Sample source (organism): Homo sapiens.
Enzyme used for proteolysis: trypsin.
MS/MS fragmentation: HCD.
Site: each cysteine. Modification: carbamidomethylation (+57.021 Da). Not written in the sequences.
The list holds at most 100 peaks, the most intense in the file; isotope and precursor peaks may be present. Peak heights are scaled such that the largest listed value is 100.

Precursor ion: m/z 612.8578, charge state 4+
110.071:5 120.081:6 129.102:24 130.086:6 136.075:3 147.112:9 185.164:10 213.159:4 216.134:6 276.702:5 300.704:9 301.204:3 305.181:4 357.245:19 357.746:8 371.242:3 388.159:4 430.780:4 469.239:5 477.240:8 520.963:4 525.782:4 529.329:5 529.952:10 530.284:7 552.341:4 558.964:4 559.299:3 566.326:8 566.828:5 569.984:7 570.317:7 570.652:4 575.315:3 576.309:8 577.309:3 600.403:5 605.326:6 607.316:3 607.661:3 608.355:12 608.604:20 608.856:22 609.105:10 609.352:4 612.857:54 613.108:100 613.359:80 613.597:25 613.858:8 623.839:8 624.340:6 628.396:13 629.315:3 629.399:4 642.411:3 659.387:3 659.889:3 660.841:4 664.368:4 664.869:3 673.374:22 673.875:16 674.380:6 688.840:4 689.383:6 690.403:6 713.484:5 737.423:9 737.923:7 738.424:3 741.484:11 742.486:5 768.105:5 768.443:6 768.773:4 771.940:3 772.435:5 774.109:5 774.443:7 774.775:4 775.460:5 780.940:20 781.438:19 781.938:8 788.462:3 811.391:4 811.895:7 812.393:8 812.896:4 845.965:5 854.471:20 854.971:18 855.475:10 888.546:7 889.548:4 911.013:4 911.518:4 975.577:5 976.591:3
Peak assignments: F immonium at 120.081; y1-H2O at 129.102; y1-NH3 at 130.086; y1 at 147.112; int. VI-CO at 185.164; int. VI at 213.159; int. SK at 216.134; y3 at 305.181; b6++ at 371.242; y14+++ at 520.963; b4 at 529.329; b9++ at 552.341; y10++ at 566.326; y10++ iso1 at 566.828; y15+++ at 569.984; y15+++ iso1 at 570.317; y15+++ iso2 at 570.652; a5 at 600.403; parent-H2O++++ at 608.355; parent-NH3++++ at 608.604; parent-NH3++++ iso1 at 608.856; parent-NH3++++ iso2 at 609.105; parent-NH3++++ iso3 at 609.352; parent++++ at 612.857; parent++++ iso1 at 613.108; parent++++ iso2 at 613.359; y11++ at 623.839; y11++ iso1 at 624.340; b5 at 628.396; b5 iso1 at 629.399; b11++ at 659.387; b11++ iso1 at 659.889; y12-H2O++ at 664.368; y12-H2O++ iso1 at 664.869; y12++ at 673.374; y12++ iso1 at 673.875; y12++ iso2 at 674.380; a6 at 713.484; y13++ at 737.423; y13++ iso1 at 737.923; y13++ iso2 at 738.424; b6 at 741.484; b6 iso1 at 742.486; b20+++ at 768.105; b20+++ iso1 at 768.443; b20+++ iso2 at 768.773; y14-H2O++ at 771.940; y14-H2O++ iso1 at 772.435; y14++ at 780.940; y14++ iso1 at 781.438; y14++ iso2 at 781.938; y15-NH3++ at 845.965; y15++ at 854.471; y15++ iso1 at 854.971; y15++ iso2 at 855.475; b7 at 888.546; b7 iso1 at 889.548; y16++ at 911.013; y16++ iso1 at 911.518; b8 at 975.577
ID: RKLMVIFSKVDVNTDRKISAK (0.99)
Modified residues: none | Calculated mass: 2447.4046 Da | Share of listed intensity explained: 75% | Bond coverage: 10 of 20